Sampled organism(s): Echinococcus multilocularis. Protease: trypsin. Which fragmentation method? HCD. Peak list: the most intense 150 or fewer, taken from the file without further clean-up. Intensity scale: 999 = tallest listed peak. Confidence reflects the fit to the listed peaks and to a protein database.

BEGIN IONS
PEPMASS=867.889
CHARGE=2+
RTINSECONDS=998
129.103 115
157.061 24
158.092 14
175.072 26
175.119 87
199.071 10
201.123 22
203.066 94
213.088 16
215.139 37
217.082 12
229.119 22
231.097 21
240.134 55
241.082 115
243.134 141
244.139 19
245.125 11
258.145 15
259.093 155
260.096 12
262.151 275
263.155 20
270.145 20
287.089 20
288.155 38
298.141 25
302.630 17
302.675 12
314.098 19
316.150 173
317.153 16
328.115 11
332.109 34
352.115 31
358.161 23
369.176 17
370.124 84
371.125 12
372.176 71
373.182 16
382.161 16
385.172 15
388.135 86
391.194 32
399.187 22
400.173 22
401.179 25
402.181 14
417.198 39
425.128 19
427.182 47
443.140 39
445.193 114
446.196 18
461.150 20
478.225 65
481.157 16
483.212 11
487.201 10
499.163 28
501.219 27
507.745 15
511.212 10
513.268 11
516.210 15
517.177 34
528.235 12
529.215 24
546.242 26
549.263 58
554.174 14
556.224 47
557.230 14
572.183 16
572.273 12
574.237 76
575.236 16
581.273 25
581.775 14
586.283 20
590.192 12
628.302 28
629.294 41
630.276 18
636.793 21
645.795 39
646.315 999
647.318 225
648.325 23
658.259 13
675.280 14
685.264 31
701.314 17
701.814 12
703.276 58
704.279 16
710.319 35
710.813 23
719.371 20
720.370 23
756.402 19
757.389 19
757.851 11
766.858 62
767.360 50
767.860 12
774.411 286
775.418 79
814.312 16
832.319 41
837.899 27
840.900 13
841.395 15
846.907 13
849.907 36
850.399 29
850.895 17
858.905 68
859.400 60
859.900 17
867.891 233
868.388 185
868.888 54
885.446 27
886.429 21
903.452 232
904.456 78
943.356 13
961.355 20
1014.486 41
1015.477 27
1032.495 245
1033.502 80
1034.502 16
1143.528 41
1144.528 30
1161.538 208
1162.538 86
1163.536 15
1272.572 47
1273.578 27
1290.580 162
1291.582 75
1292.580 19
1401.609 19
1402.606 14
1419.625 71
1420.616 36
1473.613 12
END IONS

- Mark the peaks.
  175.119 -> y1; 262.151 -> y2; 391.194 -> y3; 478.225 -> y4; 549.263 -> y5; 646.315 -> y6; 774.411 -> y7; 903.452 -> y8; 1032.495 -> y9; 1161.538 -> y10; 581.273 -> y10²⁺; 1290.580 -> y11; 645.795 -> y11²⁺; 1419.625 -> y12; 710.319 -> y12²⁺; 766.858 -> y13²⁺; 203.066 -> b2; 316.150 -> b3; 445.193 -> b4; 574.237 -> b5; 703.276 -> b6; 832.319 -> b7; 961.355 -> b8; 1473.613 -> b13; 158.092 -> y1-NH3; 244.139 -> y2-H2O; 245.125 -> y2-NH3; 373.182 -> y3-H2O; 628.302 -> y6-H2O; 629.294 -> y6-NH3; 756.402 -> y7-H2O; 757.389 -> y7-NH3; 885.446 -> y8-H2O; 886.429 -> y8-NH3; 1014.486 -> y9-H2O; 1015.477 -> y9-NH3; 507.745 -> y9-H2O²⁺; 1143.528 -> y10-H2O; 572.273 -> y10-H2O²⁺; 1272.572 -> y11-H2O; 636.793 -> y11-H2O²⁺; 1401.609 -> y12-H2O; 701.314 -> y12-H2O²⁺; 757.851 -> y13-H2O²⁺; 298.141 -> b3-H2O; 427.182 -> b4-H2O; 556.224 -> b5-H2O; 685.264 -> b6-H2O; 814.312 -> b7-H2O; 943.356 -> b8-H2O; 175.072 -> a2; 288.155 -> a3; 417.198 -> a4; 546.242 -> a5; 675.280 -> a6; 867.891 -> parent²⁺; 199.071 -> internal SE-H2O; 201.123 -> internal DL-CO; 215.139 -> internal LE-CO; 217.082 -> internal SE; 229.119 -> internal DL; 231.097 -> internal EE-CO; 240.134 -> internal EK-H2O; 241.082 -> internal EE-H2O; 243.134 -> internal LE; 258.145 -> internal EK; 259.093 -> internal EE; 358.161 -> internal DLE; 370.124 -> internal EEE-H2O; 372.176 -> internal LEE; 385.172 -> internal PASE; 388.135 -> internal EEE; 487.201 -> internal DLEE; 501.219 -> internal LEEE; 517.177 -> internal EEEE; 260.096 -> internal EE+i; 263.155 -> y2+i; 317.153 -> b3+i; 371.125 -> internal EEE-H2O+i; 446.196 -> b4+i; 557.230 -> b5-H2O+i; 575.236 -> b5+i; 581.775 -> y10²⁺+i; 647.318 -> y6+i; 648.325 -> y6+2i; 701.814 -> y12-H2O²⁺+i; 704.279 -> b6+i; 767.360 -> y13²⁺+i; 767.860 -> y13²⁺+2i; 775.418 -> y7+i; 868.388 -> parent²⁺+i; 868.888 -> parent²⁺+2i; 904.456 -> y8+i; 1033.502 -> y9+i; 1034.502 -> y9+2i; 1144.528 -> y10-H2O+i; 1162.538 -> y10+i; 1163.536 -> y10+2i; 1273.578 -> y11-H2O+i; 1291.582 -> y11+i; 1292.580 -> y11+2i; 1402.606 -> y12-H2O+i

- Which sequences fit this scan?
  * SDLEEEEEKPASESR - 0.99

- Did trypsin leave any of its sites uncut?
  Count: 0.

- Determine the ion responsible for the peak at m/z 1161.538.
  The peak at m/z 1161.538 is the ion y10, which here means the last 10 residues (EEEKPASESR), charge 1+.